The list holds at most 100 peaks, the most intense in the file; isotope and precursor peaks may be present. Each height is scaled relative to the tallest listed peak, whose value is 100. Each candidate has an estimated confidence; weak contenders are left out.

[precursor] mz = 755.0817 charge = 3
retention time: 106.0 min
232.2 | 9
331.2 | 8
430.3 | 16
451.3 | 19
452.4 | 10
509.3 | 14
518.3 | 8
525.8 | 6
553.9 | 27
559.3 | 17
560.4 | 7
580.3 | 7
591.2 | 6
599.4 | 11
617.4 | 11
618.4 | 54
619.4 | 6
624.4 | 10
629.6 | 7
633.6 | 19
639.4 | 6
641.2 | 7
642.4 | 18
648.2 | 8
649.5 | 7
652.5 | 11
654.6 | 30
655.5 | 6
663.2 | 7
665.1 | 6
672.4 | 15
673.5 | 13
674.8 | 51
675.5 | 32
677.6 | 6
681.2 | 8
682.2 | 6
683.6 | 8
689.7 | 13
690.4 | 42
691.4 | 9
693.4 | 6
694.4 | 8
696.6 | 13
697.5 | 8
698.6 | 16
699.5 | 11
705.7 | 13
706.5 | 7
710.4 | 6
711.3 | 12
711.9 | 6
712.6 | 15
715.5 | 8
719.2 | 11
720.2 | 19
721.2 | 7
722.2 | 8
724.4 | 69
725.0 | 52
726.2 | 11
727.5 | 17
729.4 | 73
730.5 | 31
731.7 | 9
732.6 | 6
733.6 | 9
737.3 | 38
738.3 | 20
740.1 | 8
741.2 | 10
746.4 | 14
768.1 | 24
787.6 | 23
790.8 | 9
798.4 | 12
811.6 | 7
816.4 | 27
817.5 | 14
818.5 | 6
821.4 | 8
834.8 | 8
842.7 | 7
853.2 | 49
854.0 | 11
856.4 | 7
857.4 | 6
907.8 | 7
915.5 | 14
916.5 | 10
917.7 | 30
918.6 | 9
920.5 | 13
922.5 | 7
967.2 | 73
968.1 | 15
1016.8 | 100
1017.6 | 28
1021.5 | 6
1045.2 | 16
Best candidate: (+304.21)-AC(+57.02)ADVTLAELVSGLEVVGR (confidence 0.90)
PTMs: a TMTpro tag on the N-terminus and carbamidomethylation on C2
Precursor error: +0.8 ppm
Bond coverage: 12 of 18
Taxon: Homo sapiens
Neutral mass: 2262.223 Da
Order taken from the database: A1-V5, L7-E9
What each peak is:
y2	232.2
y3	331.2
y4	430.3
b2-H2O or b7^2+	518.3
y5	559.3
y5 isotope	560.4
b9^2+	618.4
y6	672.4
b10^2+	674.8
y14^2+ or b4	722.2
b11^2+	724.4
y7	729.4
y7 isotope	730.5
b12^2+	768.1
b13-H2O^2+	787.6
y8-H2O	798.4
y8	816.4
y8 isotope	817.5
b5	821.4
b14^2+	853.2
y9	915.5
y9 isotope	916.5
b15^2+	917.7
b6	922.5
b16^2+	967.2
b17^2+	1016.8
b18^2+	1045.2

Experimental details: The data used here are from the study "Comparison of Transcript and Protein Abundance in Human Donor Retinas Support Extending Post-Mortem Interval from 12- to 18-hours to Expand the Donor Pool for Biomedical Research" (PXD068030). The biological material was derived from Homo sapiens. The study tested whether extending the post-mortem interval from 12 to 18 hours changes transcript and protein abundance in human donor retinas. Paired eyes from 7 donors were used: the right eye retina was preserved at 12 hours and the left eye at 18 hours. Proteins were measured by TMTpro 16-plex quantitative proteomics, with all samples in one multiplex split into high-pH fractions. Experimental condition: material: retina (macular punch inferior to fovea); mixed in multiplex: post-mortem interval 12 h and 18 h, 7 donors; fraction: high pH fraction 30% acetonitrile. Proteins were proteolysed with trypsin. The instrument was Orbitrap Eclipse, and the fragmentation method was CID. Expect fragment mass errors of up to 0.5 m/z.